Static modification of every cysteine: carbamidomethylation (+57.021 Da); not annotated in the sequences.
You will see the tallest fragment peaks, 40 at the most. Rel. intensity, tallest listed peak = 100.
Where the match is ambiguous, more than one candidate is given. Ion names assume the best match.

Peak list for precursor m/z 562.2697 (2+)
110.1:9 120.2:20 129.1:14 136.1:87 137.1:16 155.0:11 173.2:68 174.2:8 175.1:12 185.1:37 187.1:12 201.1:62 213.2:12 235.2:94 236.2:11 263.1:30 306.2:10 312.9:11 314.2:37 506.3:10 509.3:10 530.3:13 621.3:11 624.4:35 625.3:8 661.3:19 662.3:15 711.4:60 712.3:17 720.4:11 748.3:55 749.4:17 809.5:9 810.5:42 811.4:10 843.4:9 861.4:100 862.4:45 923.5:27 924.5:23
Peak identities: y1+ 185.1, a2+ 235.2, b2+ 263.1, y2+ 314.2, y4+ 530.3, y5+ 661.3, y6+ 748.3, y6+ 13C 749.4, b7+ 810.5, b7+ 13C 811.4, y7-H2O+ 843.4, y7+ 861.4, y7+ 13C 862.4
Top hit: YVLSMSEER(+10) (confidence 0.99)
Molecular formula: C41[13C]6H76N8[15N]4O17S
Monoisotopic mass: 1122.5255 Da
Intensity explained: 46%
Backbone bonds with an ion: 6 of 8
Protein: Probable ATP-dependent RNA helicase DDX41 (DDX41, Q9UJV9)
Protein positions: 151-159
Organism: Homo sapiens
Order taken from the database: Y1-V2, S6-E7

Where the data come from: organism=Homo sapiens. Run on Orbitrap Fusion. Fragment tolerance: 0.5 m/z.